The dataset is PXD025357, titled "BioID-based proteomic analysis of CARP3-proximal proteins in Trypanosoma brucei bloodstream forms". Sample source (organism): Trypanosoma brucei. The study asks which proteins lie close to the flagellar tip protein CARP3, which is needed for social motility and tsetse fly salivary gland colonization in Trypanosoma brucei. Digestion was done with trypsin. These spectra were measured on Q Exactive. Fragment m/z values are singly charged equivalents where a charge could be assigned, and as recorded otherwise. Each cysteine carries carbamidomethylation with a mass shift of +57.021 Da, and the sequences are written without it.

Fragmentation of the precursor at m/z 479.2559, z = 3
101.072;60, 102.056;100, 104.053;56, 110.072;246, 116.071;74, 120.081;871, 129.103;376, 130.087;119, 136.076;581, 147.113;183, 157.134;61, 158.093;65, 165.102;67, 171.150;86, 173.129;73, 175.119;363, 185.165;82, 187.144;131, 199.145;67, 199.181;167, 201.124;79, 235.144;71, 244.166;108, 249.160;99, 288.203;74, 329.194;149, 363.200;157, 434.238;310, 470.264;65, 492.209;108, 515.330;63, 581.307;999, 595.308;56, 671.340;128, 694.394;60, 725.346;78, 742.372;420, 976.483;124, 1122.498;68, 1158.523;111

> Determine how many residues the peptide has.
13 residues long.

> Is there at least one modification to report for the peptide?
No modification to report.

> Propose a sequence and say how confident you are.
1. KALEDNAIFASTR (99%)

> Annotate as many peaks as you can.
| m/z | ion |
|---|---|
| 102.056 | immonium E |
| 120.081 | immonium F |
| 158.093 | y1-NH3 |
| 175.119 | y1 |
| 363.200 | y3 |
| 434.238 | y4 |
| 581.307 | y5 |
| 671.340 | b6 |
| 694.394 | y6 |
| 725.346 | b7-NH3 |
| 742.372 | b7 |
| 976.483 | y9-H2O |

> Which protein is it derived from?
Uncharacterized protein (Tb03.48K5.60, Q582S6), residues 289 to 301.

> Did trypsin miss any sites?
The sequence shows 1: after K1.

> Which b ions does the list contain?
b6 and b7.

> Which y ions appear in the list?
y1, y3, y4, y5 and y6.